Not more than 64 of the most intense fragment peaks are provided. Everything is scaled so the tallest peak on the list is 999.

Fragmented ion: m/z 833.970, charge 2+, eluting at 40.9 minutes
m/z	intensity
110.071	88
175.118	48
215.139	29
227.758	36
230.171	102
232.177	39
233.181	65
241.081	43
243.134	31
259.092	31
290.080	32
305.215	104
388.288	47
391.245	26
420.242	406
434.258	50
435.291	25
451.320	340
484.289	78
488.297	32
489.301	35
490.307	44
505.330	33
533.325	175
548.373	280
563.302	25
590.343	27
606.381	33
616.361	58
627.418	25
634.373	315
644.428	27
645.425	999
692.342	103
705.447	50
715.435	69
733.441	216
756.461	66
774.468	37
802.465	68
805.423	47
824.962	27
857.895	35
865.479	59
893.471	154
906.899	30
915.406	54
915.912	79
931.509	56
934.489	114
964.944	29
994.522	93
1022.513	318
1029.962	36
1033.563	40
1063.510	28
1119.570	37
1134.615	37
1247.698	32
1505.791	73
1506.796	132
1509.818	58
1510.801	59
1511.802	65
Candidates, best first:
* [+304.2071]-DITVC[+57.0215]EPPK[+304.2071] (prob. 80%)
* [+304.2071]-DLTVC[+57.0215]EPPK[+304.2071] (prob. 20%)
Measured neutral mass: 1665.925 Da
Fragment matches, assuming the first: internal-IT = 215.139 | internal-C[+57.0215]E = 290.080 | cleaved tag = 305.215 | b(1) = 420.242 | y(1) = 451.320 | a(2) = 505.330 | b(2) = 533.325 | y(2) = 548.373 | a(3) = 606.381 | b(3)-H2O = 616.361 | y(3)-H2O = 627.418 | b(3) = 634.373 | y(3) = 645.425 | a(4) = 705.447 | b(4)-H2O = 715.435 | b(4) = 733.441 | y(4)-H2O = 756.461 | y(4) = 774.468 | precursor-H2O^2+ = 824.962 | a(5) = 865.479 | b(5) = 893.471 | a(6) = 994.522 | b(6) = 1022.513 | y(6) = 1033.563 | b(7) = 1119.570 | y(7) = 1134.615 | y(8) = 1247.698

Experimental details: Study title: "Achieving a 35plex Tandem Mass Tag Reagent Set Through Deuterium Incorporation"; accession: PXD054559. Sample from Homo sapiens. Experimental condition: material: cells. Peptides were generated by digestion with trypsin. The fragments were produced by HCD.